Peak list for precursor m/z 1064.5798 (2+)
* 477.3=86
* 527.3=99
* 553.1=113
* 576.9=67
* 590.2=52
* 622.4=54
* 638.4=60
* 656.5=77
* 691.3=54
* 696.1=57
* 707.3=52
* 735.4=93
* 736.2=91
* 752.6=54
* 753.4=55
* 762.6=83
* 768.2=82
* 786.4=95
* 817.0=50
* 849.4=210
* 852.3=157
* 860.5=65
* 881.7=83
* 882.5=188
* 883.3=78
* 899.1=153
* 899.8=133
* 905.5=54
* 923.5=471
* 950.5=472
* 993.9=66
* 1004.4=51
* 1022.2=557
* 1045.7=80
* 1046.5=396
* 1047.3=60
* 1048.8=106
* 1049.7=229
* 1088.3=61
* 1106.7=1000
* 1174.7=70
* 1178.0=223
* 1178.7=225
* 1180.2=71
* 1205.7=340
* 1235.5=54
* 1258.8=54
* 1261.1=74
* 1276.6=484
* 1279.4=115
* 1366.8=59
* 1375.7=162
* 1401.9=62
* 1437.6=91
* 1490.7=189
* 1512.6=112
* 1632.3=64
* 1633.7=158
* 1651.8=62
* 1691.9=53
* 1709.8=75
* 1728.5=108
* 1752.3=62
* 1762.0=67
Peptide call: VGPIEAADVAVGVTSATITGTAK (0.99)
Chemical formula: C92H158N24O33
Monoisotopic mass: 2127.1423 Da
Matched intensity: 63%
Protein match: Endo-1,4-beta-xylanase A (xynA1_11, A0A136WAY2)
Position in protein: 1022-1044
Observed mass: 2127.145 Da
Residues the ladder does not order: V1-I4, T19-K23
Interpreted peaks:
mz,ion
477.3,y5
590.2,y6
638.4,b7
691.3,y7
735.4,b8-18
753.4,b8
762.6,y8
817.0,y18(2+)
849.4,y9
852.3,b9
881.7,y19(2+)
905.5,b10-18
923.5,b10
950.5,y10
1004.4,b11-18
1022.2,b11
1049.7,y11
1106.7,y12
1178.7,b13
1205.7,y13
1258.8,y14-18
1276.6,y14
1366.8,b15
1375.7,y15
1437.6,b16
1490.7,y16
1633.7,b18-18
1651.8,b18
1762.0,y19

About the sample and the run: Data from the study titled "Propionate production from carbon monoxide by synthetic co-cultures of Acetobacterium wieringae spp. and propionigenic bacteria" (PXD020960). The study covers Acetobacterium wieringae and Anaerotignum neopropionicum DSM 3847. Recorded for this sample: strain: Acetobacterium wieringae strain JM + Anaerotignum neopropionicum DSM 3847; material: cell pellet; treatment: carbon monoxide with 20 mM acetate; medium: basal medium with 1 mM formate, 0.1 g/L yeast extract, 20 mM acetate, CO/N2/CO2 (50:30:20) headspace; time: day 15; extract: SDS lysate, in-gel trypsin digest; fraction: gel slice 1. Proteins were subjected to digestion with trypsin. Instrument: LTQ Orbitrap (fragmentation by CID). Expect fragment mass errors of up to 0.5 m/z.